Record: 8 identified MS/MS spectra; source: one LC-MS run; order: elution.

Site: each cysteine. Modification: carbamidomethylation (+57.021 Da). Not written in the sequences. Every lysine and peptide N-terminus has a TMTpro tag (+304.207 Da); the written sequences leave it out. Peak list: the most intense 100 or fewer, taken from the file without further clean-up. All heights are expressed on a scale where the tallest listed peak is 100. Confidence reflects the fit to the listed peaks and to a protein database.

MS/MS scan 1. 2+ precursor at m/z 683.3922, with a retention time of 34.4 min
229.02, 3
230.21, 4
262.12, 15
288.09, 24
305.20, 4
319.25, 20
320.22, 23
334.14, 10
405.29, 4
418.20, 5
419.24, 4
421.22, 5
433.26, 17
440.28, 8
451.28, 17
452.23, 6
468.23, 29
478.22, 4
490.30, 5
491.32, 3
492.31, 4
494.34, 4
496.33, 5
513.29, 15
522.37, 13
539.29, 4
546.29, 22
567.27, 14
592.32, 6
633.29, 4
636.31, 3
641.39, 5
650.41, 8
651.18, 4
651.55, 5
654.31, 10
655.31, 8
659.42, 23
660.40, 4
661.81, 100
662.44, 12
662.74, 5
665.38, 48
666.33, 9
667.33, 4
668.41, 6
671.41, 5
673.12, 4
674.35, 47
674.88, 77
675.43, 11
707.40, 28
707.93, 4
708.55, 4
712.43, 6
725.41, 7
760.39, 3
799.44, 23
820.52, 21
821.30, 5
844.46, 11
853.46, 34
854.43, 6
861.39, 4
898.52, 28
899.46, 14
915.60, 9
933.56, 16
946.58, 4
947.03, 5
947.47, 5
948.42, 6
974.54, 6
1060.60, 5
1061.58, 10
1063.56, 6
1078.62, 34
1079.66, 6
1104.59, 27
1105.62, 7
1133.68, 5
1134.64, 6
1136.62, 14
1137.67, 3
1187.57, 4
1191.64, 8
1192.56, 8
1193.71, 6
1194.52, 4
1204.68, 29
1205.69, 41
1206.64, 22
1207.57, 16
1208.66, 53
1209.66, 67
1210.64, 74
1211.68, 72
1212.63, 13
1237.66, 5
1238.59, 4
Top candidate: YVSAQPLAGR [99%]
Modified residues: only the fixed ones | Chemical formula: C55[13C]7H101N15[15N]2O17 | Residues whose order the peaks leave open: P6-L7
Interpreted peaks: a1 (440.28) | b1 (468.23) | y5-NH3 (496.33) | y5 (513.29) | a2 (539.29) | b2 (567.27) | b3-H2O (636.31) | y6 (641.39) | b3 (654.31) | p-H2O 2+ (674.35) | b4-H2O (707.40) | y7 (712.43) | b4 (725.41) | y8 (799.44) | b5 (853.46) | b5 isotope (854.43) | y9 (898.52) | y9 isotope (899.46) | b6-NH3 (933.56) | b7 (1063.56) | b8 (1134.64) | b9 (1191.64)

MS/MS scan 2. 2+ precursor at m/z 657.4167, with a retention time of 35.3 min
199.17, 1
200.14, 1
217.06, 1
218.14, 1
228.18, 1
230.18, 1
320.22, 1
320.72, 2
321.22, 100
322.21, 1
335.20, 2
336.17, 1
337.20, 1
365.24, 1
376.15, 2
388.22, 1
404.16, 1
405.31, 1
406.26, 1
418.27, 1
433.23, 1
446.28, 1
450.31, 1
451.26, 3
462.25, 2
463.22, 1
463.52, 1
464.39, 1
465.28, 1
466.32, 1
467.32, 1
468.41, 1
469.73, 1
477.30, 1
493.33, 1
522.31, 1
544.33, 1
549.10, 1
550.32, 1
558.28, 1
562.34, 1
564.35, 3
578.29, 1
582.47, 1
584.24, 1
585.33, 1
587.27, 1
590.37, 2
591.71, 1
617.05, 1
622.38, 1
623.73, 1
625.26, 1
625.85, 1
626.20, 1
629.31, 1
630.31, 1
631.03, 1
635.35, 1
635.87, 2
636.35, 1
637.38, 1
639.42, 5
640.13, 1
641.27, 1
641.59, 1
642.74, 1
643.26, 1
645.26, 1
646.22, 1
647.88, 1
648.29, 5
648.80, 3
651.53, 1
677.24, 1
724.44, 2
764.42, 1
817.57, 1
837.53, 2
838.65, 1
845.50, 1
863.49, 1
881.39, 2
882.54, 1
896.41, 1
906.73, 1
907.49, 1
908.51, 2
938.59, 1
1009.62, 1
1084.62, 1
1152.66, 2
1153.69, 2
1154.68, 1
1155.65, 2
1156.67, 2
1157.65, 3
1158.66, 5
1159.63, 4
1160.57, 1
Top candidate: TALSSVK [90%]
Modified residues: only the fixed ones | Chemical formula: C46[13C]14H106N10[15N]4O17 | Residues whose order the peaks leave open: A2-L3, S4-V6
Interpreted peaks: y1 (451.26) | p-H2O 2+ (648.29) | y4 (724.44) | y6 (908.51)

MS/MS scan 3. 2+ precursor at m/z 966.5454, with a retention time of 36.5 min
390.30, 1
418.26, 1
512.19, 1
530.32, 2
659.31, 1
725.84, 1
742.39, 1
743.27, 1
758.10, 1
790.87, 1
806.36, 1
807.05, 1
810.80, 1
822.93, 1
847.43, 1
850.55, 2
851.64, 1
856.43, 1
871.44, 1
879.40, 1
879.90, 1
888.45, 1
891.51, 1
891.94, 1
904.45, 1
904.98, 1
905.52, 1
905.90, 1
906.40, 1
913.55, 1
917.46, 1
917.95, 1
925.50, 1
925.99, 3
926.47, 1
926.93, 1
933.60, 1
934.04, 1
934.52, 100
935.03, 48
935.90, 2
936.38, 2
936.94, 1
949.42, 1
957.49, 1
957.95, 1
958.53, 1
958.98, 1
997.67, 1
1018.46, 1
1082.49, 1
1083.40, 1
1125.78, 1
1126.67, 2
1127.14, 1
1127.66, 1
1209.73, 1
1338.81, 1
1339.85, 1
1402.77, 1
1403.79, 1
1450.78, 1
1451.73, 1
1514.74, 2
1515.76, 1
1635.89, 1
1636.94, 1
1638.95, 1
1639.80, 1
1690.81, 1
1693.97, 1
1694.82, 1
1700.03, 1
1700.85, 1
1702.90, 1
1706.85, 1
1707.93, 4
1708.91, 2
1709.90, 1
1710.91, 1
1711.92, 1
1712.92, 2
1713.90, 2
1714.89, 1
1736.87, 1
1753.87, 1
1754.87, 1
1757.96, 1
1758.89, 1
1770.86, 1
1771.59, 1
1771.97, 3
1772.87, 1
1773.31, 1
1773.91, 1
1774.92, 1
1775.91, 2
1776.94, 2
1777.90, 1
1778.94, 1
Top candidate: IKFEM(+15.99)EQNLR [99%]
Modified residues: oxidation on M5 | Chemical formula: C73[13C]14H144N18[15N]4O24S | Residues whose order the peaks leave open: I1-E4, M5-R10
Interpreted peaks: b4 (1126.67)

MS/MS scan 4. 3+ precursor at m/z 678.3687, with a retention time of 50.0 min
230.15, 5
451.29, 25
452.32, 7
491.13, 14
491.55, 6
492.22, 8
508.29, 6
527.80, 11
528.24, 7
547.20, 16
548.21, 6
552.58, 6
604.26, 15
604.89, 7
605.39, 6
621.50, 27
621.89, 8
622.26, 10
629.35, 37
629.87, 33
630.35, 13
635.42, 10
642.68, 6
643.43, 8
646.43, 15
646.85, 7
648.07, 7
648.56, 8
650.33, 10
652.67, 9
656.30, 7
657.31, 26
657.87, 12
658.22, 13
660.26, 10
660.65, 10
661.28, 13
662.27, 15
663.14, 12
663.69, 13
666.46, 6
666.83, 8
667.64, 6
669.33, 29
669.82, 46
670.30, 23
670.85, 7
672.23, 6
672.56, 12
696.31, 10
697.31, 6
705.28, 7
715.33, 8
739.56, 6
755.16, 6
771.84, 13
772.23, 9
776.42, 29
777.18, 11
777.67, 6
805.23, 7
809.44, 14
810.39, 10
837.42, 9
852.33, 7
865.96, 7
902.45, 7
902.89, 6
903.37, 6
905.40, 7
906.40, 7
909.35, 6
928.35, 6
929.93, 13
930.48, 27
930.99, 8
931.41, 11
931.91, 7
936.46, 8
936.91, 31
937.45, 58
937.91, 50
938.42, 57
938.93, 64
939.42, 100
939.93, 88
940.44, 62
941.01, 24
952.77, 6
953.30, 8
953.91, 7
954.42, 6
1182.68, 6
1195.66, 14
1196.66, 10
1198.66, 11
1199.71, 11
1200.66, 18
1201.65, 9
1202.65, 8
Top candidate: WIGDKEATYGER [90%]
Modified residues: only the fixed ones | Chemical formula: C79[13C]14H143N19[15N]4O27 | Residues whose order the peaks leave open: A7-Y9, G10-E11
Interpreted peaks: b1 (491.13) | b2 (604.26) | b5 2+ (604.89) | y8 2+ (629.35) | b3-H2O (643.43) | b3 (661.28) | b6 2+ (669.82) | p-H2O 3+ (672.56) | y6 (696.31) | y6 isotope (697.31) | y10 2+ (715.33) | y11 2+ (771.84) | b4 (776.42) | b9 2+ (837.42) | b11 2+ (930.48)

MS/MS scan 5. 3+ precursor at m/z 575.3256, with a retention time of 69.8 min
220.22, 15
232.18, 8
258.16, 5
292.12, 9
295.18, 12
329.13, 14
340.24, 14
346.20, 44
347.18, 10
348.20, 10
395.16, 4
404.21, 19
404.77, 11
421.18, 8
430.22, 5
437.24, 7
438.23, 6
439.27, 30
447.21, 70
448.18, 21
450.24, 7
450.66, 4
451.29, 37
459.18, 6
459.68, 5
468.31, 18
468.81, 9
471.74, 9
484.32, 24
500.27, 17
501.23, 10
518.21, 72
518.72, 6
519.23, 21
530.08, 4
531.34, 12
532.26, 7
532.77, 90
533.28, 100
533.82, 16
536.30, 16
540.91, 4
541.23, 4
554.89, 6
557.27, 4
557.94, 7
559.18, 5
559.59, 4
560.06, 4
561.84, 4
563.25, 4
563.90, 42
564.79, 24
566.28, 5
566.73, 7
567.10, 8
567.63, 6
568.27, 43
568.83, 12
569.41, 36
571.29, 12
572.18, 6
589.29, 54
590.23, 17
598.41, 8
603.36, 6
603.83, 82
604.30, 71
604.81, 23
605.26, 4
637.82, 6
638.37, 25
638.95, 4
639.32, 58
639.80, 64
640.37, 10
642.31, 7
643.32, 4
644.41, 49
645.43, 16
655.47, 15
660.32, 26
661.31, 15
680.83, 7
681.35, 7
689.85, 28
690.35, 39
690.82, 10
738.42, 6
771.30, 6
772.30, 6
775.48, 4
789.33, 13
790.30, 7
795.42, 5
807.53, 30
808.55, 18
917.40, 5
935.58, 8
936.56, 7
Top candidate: LILYQEAAATNGR [99%]
Modified residues: only the fixed ones | Chemical formula: C70[13C]7H127N19[15N]2O23 | Residues whose order the peaks leave open: L1-I2, G12-R13
Interpreted peaks: y2 (232.18) | y6 2+ (295.18) | y3-NH3 (329.13) | y3 (346.20) | y8 2+ (395.16) | y4-NH3 (430.22) | y4 (447.21) | y4 isotope (448.18) | y9 2+ (459.18) | y5-H2O (500.27) | y5 (518.21) | b2 (531.34) | b6 2+ (533.28) | y10 2+ (540.91) | b7 2+ (568.27) | y6-H2O (571.29) | y6-H2O isotope (572.18) | y6 (589.29) | y6 isotope (590.23) | b8 2+ (603.83) | b9 2+ (639.80) | b3 (644.41) | b3 isotope (645.43) | y7 (660.32) | y7 isotope (661.31) | b10 2+ (690.35) | y8 (789.33) | y8 isotope (790.30) | b4 (807.53) | b4 isotope (808.55) | y9 (917.40) | b5 (935.58)

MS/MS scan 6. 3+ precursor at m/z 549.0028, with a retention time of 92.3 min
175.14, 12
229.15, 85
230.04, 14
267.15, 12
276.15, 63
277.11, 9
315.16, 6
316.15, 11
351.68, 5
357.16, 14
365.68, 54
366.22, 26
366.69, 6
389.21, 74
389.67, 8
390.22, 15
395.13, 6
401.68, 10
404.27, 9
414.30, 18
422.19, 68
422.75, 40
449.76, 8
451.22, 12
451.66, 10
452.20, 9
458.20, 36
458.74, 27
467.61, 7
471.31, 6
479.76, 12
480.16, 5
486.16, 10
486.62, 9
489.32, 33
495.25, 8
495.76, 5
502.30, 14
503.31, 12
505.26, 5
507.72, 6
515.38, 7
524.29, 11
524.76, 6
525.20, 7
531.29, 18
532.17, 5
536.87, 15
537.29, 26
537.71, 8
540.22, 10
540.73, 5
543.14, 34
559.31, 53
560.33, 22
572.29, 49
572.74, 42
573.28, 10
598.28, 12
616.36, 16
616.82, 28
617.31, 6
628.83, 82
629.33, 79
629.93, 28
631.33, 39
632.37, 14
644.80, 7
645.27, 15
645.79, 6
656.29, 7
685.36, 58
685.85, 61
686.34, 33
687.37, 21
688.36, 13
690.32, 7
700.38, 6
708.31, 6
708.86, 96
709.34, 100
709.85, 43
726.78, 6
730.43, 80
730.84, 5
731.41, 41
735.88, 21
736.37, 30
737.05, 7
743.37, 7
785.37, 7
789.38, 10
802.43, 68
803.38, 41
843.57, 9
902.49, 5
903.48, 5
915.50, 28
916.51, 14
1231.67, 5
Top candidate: VVGAVIDQGLITR [99%]
Modified residues: only the fixed ones | Chemical formula: C67[13C]7H130N18[15N]2O21 | Residues whose order the peaks leave open: V2-A4
Interpreted peaks: y1 (175.14) | y2 (276.15) | y3 (389.21) | y7 2+ (401.68) | b1 (404.27) | b6 2+ (422.19) | y8 2+ (458.20) | b7 2+ (479.76) | y4 (502.30) | y9 2+ (507.72) | y5 (559.31) | b9 2+ (572.74) | b10 2+ (628.83) | b4 (631.33) | b4 isotope (632.37) | b11 2+ (685.85) | b5 (730.43) | b12 2+ (736.37) | y7-NH3 (785.37) | y7 (802.43) | y7 isotope (803.38) | b6 (843.57) | y8 (915.50) | y8 isotope (916.51)

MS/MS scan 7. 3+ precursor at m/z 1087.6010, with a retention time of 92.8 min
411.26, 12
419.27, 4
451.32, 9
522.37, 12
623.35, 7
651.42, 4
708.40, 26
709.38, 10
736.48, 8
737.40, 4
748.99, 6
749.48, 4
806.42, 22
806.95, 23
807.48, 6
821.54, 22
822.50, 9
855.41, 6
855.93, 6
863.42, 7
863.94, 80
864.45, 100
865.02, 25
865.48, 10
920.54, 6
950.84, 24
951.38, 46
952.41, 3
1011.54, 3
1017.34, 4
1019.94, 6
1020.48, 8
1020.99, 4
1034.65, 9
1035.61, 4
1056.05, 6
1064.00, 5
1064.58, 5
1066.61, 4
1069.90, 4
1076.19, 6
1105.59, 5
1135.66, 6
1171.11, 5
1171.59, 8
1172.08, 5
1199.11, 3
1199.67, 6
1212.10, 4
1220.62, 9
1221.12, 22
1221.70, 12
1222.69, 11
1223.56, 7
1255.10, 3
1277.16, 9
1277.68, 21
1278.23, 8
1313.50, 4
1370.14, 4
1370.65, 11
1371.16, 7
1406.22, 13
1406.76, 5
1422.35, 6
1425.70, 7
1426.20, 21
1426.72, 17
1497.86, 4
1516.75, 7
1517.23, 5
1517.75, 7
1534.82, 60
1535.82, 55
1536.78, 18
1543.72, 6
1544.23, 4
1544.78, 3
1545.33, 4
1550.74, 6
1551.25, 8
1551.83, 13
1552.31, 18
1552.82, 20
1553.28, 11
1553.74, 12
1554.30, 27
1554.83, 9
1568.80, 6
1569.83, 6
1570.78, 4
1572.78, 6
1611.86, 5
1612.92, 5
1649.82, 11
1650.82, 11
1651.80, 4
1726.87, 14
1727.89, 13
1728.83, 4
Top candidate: NGFIQSLKDDPSQSTNVLGEAK [99%]
Modified residues: only the fixed ones | Chemical formula: C124[13C]21H237N31[15N]6O46 | Residues whose order the peaks leave open: G2-F3, P11-Q13
Interpreted peaks: y5 2+ (411.26) | b1 (419.27) | y1 (451.32) | y2 (522.37) | b3 (623.35) | y3 (651.42) | y4 (708.40) | y4 isotope (709.38) | b4 (736.48) | b4 isotope (737.40) | b8 2+ (748.99) | b9 2+ (806.95) | y5 (821.54) | y5 isotope (822.50) | b10 2+ (863.94) | b5 (864.45) | y6 (920.54) | b6 (951.38) | b6 isotope (952.41) | b13 2+ (1020.48) | y7 (1034.65) | y7 isotope (1035.61) | b7 (1064.58) | y8 (1135.66) | b16 2+ (1171.59) | y17 2+ (1199.11) | b17 2+ (1221.12) | y9 (1222.69) | y9 isotope (1223.56) | b18 2+ (1277.68) | b20 2+ (1370.65) | b21 2+ (1406.22) | y12 (1534.82) | y12 isotope (1535.82) | b9 (1611.86) | b9 isotope (1612.92) | y13 (1649.82) | y13 isotope (1650.82) | b10 (1726.87) | b10 isotope (1727.89)

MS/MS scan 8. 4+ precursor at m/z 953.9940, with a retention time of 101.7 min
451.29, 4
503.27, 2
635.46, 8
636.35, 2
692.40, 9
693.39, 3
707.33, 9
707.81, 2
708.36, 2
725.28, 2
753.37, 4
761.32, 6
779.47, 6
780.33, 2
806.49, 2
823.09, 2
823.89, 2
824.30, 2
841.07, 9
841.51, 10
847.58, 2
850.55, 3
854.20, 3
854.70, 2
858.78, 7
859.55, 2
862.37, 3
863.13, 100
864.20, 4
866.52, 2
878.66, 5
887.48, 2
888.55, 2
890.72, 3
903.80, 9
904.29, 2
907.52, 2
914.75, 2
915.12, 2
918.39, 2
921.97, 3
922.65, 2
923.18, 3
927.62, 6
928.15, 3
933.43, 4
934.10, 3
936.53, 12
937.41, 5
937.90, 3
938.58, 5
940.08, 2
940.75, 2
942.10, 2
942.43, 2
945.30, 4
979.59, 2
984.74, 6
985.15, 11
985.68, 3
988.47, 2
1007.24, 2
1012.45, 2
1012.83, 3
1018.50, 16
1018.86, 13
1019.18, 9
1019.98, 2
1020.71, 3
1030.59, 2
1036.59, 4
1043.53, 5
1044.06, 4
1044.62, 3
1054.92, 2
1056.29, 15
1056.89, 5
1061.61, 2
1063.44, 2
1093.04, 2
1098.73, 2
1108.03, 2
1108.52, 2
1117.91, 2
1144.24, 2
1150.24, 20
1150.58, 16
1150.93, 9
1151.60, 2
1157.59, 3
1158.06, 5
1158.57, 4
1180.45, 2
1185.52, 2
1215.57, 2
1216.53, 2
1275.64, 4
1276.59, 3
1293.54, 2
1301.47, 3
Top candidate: LVSQTGPVHAPIFTM(+15.99)SVEVDGNSFEASGPSK [90%]
Modified residues: oxidation on M15 | Chemical formula: C156[13C]14H268N38[15N]4O54S | Residues whose order the peaks leave open: L1-F24, P29-S30
Interpreted peaks: y1 (451.29) | y3 (635.46) | y3 isotope (636.35) | y4 (692.40) | y4 isotope (693.39) | y5 (779.47) | y5 isotope (780.33) | y6 (850.55) | y7 (979.59) | b16-H2O 2+ (985.15)

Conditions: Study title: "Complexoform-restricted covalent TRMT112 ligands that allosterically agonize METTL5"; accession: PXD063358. Sample from Homo sapiens. Conditions of this sample: strain: Ramos; material: cells; extract: streptavidin enrichment of probe-labelled proteins (protein-directed ABPP); method: TMT multiplex, MS3, Orbitrap; multiplexed conditions: DMSO or competitors FWG-1A, FWG-1B, FWG-2A, FWG-2B (50 µM, 3 h) followed by alkyne probes FWG-3A, FWG-3B, FWG-4A, FWG-4B (10 µM, 1 h); fraction: 08. Proteins were digested with trypsin. Acquired with CID fragmentation. The fragment scans are low resolution (about ±0.5 m/z).